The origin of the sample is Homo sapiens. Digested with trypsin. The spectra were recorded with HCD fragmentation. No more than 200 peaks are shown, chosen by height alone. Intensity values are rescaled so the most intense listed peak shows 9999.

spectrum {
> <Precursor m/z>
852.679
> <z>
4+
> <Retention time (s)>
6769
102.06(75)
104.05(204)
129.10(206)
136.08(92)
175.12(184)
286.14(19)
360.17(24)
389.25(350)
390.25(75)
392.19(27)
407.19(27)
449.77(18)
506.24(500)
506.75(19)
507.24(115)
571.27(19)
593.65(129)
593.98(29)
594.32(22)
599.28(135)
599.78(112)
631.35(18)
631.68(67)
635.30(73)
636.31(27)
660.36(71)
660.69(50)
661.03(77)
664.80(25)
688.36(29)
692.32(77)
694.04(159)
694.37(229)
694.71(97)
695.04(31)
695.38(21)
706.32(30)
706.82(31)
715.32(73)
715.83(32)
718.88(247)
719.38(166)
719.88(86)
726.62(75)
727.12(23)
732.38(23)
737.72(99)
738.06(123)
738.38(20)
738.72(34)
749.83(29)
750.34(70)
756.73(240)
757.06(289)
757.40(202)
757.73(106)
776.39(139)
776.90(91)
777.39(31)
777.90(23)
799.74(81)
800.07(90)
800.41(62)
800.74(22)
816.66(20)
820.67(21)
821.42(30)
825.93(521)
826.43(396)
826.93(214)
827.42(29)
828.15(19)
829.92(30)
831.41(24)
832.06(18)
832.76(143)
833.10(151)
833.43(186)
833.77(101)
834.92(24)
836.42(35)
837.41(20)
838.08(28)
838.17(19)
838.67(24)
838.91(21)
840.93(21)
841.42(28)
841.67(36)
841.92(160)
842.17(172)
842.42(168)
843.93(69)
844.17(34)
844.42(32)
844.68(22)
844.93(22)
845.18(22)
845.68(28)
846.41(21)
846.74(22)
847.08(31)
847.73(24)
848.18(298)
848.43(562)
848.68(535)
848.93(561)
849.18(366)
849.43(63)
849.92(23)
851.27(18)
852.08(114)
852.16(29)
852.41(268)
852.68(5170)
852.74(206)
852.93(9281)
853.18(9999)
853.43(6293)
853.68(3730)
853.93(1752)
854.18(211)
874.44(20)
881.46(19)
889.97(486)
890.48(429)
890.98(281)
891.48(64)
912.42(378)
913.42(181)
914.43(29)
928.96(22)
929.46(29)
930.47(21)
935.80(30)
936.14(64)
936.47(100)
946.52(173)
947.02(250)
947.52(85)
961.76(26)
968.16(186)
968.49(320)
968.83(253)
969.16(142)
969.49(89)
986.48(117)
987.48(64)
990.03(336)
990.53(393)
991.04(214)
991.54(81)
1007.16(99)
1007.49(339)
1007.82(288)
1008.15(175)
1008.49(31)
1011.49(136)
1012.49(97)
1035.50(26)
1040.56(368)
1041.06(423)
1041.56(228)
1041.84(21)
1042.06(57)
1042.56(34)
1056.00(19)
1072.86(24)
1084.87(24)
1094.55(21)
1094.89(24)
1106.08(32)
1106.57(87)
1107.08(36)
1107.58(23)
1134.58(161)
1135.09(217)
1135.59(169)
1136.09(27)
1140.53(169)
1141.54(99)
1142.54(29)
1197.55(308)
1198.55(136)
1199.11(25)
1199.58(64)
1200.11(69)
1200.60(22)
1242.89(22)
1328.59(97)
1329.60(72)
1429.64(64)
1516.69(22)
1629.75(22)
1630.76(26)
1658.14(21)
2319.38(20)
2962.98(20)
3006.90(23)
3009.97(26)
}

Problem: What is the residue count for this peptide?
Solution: 30 amino acid residues.

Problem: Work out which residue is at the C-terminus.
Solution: That is arginine (R).

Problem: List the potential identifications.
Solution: (+42.01)-SYGRPPPDVEGMTSLKVDNLTYRTSPDTLR [0.99]

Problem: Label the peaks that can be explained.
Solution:
175.12	y1
389.25	y3
688.36	y6
718.88	y12++
776.39	y13++
825.93	y14++
889.97	y15++
593.65	y15+++
946.52	y16++
990.03	y17++
660.36	y17+++
1040.56	y18++
694.04	y18+++
1106.08	y19++
737.72	y19+++
1134.58	y20++
756.73	y20+++
1199.11	y21++
799.74	y21+++
832.76	y22+++
935.80	y25+++
968.16	y26+++
506.24	b4
912.42	b8
1011.49	b9
1140.53	b10
1197.55	b11
599.28	b11++
1328.59	b12
664.80	b12++
1429.64	b13
715.32	b13++
1516.69	b14
1629.75	b15
928.96	b17++
986.48	b18++
1007.16	b27+++
881.46	y15-NH3++
706.32	b13-H2O++
749.83	b14-H2O++
102.06	a1
848.18	precursor-H2O++++
848.43	precursor-NH3++++
852.68	precursor++++
286.14	int(VEG)
407.19	int(PPPD)
635.30	int(PPPDVE)
104.05	immonium M
136.08	immonium Y
390.25	y3 isotope
507.24	b4 isotope
593.98	y15+++ isotope
594.32	y15+++ 2nd isotope
599.78	b11++ isotope
636.31	int(PPPDVE) isotope
660.69	y17+++ isotope
661.03	y17+++ 2nd isotope
694.37	y18+++ isotope
694.71	y18+++ 2nd isotope
695.04	y18+++ 3rd isotope
706.82	b13-H2O++ isotope
715.83	b13++ isotope
719.38	y12++ isotope
719.88	y12++ 2nd isotope
738.06	y19+++ isotope
757.06	y20+++ isotope
757.40	y20+++ 2nd isotope
757.73	y20+++ 3rd isotope
776.90	y13++ isotope
777.39	y13++ 2nd isotope
777.90	y13++ 3rd isotope
800.07	y21+++ isotope
800.41	y21+++ 2nd isotope
800.74	y21+++ 3rd isotope
826.43	y14++ isotope
826.93	y14++ 2nd isotope
827.42	y14++ 3rd isotope
833.10	y22+++ isotope
833.43	y22+++ 2nd isotope
833.77	y22+++ 3rd isotope
848.68	precursor-NH3++++ isotope
848.93	precursor-NH3++++ 2nd isotope
849.18	precursor-NH3++++ 3rd isotope
852.93	precursor++++ isotope
853.18	precursor++++ 2nd isotope
853.43	precursor++++ 3rd isotope
890.48	y15++ isotope
890.98	y15++ 2nd isotope
891.48	y15++ 3rd isotope
913.42	b8 isotope
914.43	b8 2nd isotope
929.46	b17++ isotope
936.14	y25+++ isotope
936.47	y25+++ 2nd isotope
947.02	y16++ isotope
947.52	y16++ 2nd isotope
968.49	y26+++ isotope
968.83	y26+++ 2nd isotope
969.16	y26+++ 3rd isotope
990.53	y17++ isotope
991.04	y17++ 2nd isotope
991.54	y17++ 3rd isotope
1007.49	b27+++ isotope
1007.82	b27+++ 2nd isotope
1008.15	b27+++ 3rd isotope
1012.49	b9 isotope
1041.06	y18++ isotope
1041.56	y18++ 2nd isotope
1042.06	y18++ 3rd isotope
1135.09	y20++ isotope
1135.59	y20++ 2nd isotope
1136.09	y20++ 3rd isotope
1141.54	b10 isotope
1142.54	b10 2nd isotope
1198.55	b11 isotope
1329.60	b12 isotope
1630.76	b15 isotope